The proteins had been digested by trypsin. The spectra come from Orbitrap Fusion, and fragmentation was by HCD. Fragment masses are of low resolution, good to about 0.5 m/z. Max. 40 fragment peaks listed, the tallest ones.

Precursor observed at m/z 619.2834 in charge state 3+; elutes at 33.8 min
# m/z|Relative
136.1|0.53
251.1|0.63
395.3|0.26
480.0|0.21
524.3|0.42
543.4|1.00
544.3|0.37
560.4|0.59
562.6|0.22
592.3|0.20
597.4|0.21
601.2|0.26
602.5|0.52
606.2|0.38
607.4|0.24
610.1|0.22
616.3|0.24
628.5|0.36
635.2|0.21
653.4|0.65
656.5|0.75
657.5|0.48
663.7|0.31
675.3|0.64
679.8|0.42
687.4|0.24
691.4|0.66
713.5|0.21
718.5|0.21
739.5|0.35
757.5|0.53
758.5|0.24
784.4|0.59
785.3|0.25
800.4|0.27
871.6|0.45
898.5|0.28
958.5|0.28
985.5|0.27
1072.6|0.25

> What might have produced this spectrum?
RPTGMLTNSNMEEM[Oxidation]TK
Posterior probability: 0.99

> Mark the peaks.
395.3 (y3), 524.3 (y4), 653.4 (y5), 784.4 (y6), 898.5 (y7), 985.5 (y8), 601.2 (y10++), 543.4 (b5), 656.5 (b6), 757.5 (b7), 871.6 (b8), 958.5 (b9), 480.0 (b9++), 1072.6 (b10), 602.5 (b11++), 739.5 (b7-H2O), 544.3 (b5 M+1), 758.5 (b7 M+1), 785.3 (y6 M+1)

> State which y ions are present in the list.
y3, y4, y5, y6, y7, y8 and y10.

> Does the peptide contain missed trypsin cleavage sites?
It has none.